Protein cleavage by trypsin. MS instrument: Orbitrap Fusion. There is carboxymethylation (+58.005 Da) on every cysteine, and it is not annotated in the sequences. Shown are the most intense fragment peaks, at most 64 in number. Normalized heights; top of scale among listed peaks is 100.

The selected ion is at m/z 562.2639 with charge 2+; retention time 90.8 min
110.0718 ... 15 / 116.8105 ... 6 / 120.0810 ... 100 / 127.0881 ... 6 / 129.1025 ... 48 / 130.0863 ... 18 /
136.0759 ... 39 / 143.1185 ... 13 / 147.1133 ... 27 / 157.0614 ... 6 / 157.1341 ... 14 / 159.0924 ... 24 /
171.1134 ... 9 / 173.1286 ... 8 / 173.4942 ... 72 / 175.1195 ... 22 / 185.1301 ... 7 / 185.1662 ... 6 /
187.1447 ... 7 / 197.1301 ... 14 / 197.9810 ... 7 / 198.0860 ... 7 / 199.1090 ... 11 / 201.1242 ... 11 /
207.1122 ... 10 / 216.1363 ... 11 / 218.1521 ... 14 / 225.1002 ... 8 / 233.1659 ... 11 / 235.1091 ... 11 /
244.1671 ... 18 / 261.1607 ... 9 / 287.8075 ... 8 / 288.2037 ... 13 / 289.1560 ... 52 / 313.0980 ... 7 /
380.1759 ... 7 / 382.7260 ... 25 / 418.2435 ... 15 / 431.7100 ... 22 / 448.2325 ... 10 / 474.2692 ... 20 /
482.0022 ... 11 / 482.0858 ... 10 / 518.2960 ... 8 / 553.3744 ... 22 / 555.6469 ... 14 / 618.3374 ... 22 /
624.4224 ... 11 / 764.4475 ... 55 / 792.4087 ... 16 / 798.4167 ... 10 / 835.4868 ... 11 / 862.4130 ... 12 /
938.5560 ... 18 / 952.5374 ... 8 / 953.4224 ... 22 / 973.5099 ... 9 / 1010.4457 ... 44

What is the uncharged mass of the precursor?
1122.513 Da [(m/z − 1.00728) × 2].

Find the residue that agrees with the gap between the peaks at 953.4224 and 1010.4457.
The match is glycine (G): gap 57.0233, residue mass 57.0215.

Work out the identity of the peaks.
{"120.0810": "immonium F", "143.1185": "a2", "171.1134": "b2", "175.1195": "y1", "288.2037": "y2", "474.2692": "y4", "792.4087": "y7", "953.4224": "y8", "1010.4457": "y9"}

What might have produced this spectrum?
IGCGNFGELR (confidence 99%)

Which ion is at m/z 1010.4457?
m/z 1010.4457: y9, the last 9 residues (GCGNFGELR), charge 1+.

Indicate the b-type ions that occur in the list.
b2.

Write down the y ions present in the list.
y1, y2, y4, y7, y8 and y9.

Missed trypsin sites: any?
The peptide contains none.